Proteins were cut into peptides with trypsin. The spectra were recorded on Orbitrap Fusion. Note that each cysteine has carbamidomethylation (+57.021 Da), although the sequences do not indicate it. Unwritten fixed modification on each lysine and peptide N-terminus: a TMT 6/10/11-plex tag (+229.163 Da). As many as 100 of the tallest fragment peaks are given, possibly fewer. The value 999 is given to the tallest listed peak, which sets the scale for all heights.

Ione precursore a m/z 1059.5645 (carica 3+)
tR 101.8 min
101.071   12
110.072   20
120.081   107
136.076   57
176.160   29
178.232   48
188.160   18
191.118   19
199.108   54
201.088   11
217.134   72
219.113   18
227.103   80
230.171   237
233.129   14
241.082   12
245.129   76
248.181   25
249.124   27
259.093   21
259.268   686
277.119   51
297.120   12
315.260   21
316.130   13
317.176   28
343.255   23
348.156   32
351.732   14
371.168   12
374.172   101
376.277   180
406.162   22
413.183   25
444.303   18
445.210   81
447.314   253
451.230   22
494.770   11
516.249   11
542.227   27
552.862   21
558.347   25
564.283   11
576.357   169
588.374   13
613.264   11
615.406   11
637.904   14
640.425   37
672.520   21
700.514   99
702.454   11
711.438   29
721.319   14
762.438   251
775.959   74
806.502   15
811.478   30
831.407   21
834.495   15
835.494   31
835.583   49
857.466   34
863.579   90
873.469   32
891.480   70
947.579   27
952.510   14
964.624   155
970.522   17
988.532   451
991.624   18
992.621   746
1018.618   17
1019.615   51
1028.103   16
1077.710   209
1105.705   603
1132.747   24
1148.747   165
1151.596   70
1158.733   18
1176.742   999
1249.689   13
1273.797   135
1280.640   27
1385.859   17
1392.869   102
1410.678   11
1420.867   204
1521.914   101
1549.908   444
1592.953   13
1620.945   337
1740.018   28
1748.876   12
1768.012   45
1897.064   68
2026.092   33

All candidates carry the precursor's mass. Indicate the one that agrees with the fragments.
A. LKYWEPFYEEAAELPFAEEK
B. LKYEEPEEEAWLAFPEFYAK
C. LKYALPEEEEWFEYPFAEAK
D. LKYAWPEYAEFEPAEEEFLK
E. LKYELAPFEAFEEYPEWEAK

E
Matches among the b and y ions: 4 for A, 7 for B, 7 for C, 4 for D and 22 for E.

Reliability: 99%
Identified fragments: 1176.742 (b6), 992.621 (b4), 1105.705 (b5), 988.532 (y6), 1549.908 (b9), 1620.945 (b10), 447.314 (y2), 762.438 (y4), 230.171 (intact tag), 1077.710 (a5), 1420.867 (b8), 376.277 (y1), 576.357 (y3), 1148.747 (a6), 964.624 (a4), 1273.797 (b7), 120.081 (imm F), 1392.869 (a8), 374.172 (PFE internal), 1521.914 (a9), 700.514 (b2), 863.579 (b3), 445.210 (APFE internal), 227.103 (PE internal), 245.129 (PF internal), 217.134 (PF-CO internal), 1151.596 (y7), 891.480 (y5), 1897.064 (b12), 136.076 (imm Y), 199.108 (PE-CO internal), 277.119 (FE internal), 835.583 (a3), 1768.012 (b11), 2026.092 (b13), 348.156 (FEA internal), 873.469 (y5-H2O), 1740.018 (a11), 249.124 (FE-CO internal), 1280.640 (y8), 542.227 (PEWE internal), 413.183 (PEW internal), 558.347 (y3-H2O), 343.255 (b1), 406.162 (FEE internal), 315.260 (a1), 259.093 (EE internal), 672.520 (a2), 191.118 (AF-CO internal), 219.113 (AF internal), 1158.733 (b6-H2O), 970.522 (y6-H2O), 721.319 (PFEAFE internal), 1592.953 (a10), 316.130 (EW internal), 241.082 (EE-H2O internal), 613.264 (PEWEA internal), 201.088 (EA internal), 494.770 (y6++)